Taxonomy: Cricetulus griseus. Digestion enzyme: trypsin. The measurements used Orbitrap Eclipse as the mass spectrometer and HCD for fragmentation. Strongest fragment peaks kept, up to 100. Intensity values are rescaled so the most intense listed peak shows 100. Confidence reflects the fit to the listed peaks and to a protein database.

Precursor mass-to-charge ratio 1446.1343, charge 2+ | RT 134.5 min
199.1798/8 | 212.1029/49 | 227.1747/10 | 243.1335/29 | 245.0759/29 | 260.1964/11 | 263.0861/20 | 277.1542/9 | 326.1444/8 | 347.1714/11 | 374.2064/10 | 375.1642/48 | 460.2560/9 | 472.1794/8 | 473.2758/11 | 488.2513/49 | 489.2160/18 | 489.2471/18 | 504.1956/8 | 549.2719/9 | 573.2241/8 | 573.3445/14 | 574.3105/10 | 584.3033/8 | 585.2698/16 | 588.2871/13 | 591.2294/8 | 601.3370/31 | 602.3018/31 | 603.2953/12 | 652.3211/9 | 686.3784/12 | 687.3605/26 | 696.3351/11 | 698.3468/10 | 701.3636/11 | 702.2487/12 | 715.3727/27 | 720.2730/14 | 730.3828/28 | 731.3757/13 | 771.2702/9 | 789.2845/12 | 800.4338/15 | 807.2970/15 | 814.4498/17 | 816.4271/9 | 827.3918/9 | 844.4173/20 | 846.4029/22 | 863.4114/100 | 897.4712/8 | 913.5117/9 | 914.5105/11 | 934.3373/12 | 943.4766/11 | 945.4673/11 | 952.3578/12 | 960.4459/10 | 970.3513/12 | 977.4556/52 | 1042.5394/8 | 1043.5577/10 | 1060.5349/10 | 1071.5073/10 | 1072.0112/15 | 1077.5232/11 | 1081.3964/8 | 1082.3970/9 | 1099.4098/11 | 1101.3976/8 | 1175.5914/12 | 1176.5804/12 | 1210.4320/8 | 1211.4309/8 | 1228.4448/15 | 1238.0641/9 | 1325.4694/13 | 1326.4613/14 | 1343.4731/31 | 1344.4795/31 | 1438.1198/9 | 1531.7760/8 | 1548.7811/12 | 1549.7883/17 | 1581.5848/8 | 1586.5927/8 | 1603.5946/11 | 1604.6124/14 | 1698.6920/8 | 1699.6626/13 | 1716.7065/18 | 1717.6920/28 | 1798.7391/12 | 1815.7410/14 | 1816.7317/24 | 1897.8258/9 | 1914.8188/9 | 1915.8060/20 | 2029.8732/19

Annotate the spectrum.
263.0861: y2; 489.2471: y4; 652.3211: y5; 863.4114: y7; 977.4556: y8; 1175.5914: y10; 1548.7811: y13; 504.1956: b5; 591.2294: b6; 720.2730: b7; 807.2970: b8; 970.3513: b9; 1099.4098: b10; 1228.4448: b11; 1343.4731: b12; 1603.5946: b14; 1716.7065: b15; 1815.7410: b16; 1914.8188: b17; 245.0759: y2-H2O; 846.4029: y7-NH3; 960.4459: y8-NH3; 1531.7760: y13-NH3; 573.2241: b6-H2O; 702.2487: b7-H2O; 789.2845: b8-H2O; 952.3578: b9-H2O; 1081.3964: b10-H2O; 1210.4320: b11-H2O; 1325.4694: b12-H2O; 1698.6920: b15-H2O; 326.1444: internal NPN; 374.2064: internal PYL; 375.1642: internal PNY; 473.2758: internal PYLV; 488.2513: internal PNYL; 601.3370: internal PNYLL; 1082.3970: b10-H2O M+1; 1211.4309: b11-H2O M+1; 1326.4613: b12-H2O M+1; 1344.4795: b12 M+1; 1549.7883: y13 M+1; 1816.7317: b16 M+1; 1915.8060: b17 M+1

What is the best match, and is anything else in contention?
{"GSTEESESYEEDPYLVVNPNYLLED": "near certain, 99%"}